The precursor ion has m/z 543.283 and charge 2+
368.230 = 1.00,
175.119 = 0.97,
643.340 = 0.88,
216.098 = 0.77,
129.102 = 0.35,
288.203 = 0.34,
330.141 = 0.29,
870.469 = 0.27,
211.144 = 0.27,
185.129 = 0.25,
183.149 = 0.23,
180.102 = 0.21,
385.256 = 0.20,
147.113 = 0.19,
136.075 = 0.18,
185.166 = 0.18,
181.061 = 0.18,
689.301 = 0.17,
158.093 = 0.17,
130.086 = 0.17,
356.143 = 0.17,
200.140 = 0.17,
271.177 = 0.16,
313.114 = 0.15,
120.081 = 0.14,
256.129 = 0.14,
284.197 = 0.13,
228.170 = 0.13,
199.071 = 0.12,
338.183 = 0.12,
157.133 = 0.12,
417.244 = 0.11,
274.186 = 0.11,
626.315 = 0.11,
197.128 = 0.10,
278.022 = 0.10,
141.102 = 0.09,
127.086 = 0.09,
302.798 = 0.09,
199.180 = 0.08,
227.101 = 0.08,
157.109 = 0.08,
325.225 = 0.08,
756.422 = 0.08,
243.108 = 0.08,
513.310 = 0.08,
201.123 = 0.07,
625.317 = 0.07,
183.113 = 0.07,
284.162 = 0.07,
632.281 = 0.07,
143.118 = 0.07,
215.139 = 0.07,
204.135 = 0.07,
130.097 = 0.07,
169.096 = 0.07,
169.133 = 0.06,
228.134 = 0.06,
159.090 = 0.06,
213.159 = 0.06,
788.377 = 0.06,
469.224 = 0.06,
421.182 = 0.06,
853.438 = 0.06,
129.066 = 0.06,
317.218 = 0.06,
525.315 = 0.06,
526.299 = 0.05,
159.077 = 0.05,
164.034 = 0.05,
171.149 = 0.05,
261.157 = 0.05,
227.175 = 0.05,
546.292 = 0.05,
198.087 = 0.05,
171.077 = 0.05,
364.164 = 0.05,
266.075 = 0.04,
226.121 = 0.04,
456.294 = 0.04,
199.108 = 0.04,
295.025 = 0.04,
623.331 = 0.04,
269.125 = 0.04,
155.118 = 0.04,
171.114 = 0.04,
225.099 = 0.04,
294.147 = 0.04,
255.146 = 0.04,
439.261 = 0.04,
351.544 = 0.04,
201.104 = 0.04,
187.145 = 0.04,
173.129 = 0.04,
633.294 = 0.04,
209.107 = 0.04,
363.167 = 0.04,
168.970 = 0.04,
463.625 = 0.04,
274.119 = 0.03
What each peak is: 175.119 y1; 643.340 y5; 216.098 b2; 288.203 y2; 330.141 b3; 870.469 y7; 158.093 y1-NH3; 356.143 int PEE; 271.177 y2-NH3; 313.114 b3-NH3; 199.071 b2-NH3; 417.244 y3; 626.315 y5-NH3; 157.109 y1-H2O; 756.422 y6; 853.438 y7-NH3; 546.292 y4; 198.087 b2-H2O
Putative IDs:
* SQNIPEELR [99%]
Elemental formula: C45H76N14O17
Theoretical neutral mass: 1084.5513 Da
Share of listed intensity explained: 37%
Cleavages seen: 7 of 8
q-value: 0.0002
Protein's organism: Proteus mirabilis
Neutral mass: 1084.551 Da
Residues whose order the peaks leave open: S1-Q2

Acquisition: Species in the dataset: Candida albicans and Proteus mirabilis HI4320. Conditions of this sample: strain: HI4320; medium: KBM cell culture medium; treatment: none (unconditioned medium); time: 5 h. Proteolysis was carried out with trypsin. Instrument for these spectra: Q Exactive HF.